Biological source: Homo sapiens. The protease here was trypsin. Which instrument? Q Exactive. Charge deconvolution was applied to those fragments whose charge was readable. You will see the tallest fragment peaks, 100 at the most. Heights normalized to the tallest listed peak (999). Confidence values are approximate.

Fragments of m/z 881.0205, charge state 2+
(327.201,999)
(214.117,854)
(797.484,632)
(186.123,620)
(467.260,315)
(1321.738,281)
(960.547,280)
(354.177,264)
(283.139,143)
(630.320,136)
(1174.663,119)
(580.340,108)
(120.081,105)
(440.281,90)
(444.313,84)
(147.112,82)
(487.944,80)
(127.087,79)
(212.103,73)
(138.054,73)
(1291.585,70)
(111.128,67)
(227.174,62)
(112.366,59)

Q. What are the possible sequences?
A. NVLLFTLYPNAAIIAK (0.99)

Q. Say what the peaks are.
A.
ion	m/z
b3+	327.201
b2+	214.117
y8+	797.484
a2+	186.123
int(PNAAI)	467.260
y12+	1321.738
y9+	960.547
int(PNAA)	354.177
int(PNA)	283.139
y11+	1174.663
int(PNAAII)	580.340
imm(F)	120.081
b4+	440.281
y4+	444.313
y1+	147.112
int(PN)	212.103
int(LL)	227.174

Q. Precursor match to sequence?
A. Calc. m/z 881.0191, error +1.6 ppm.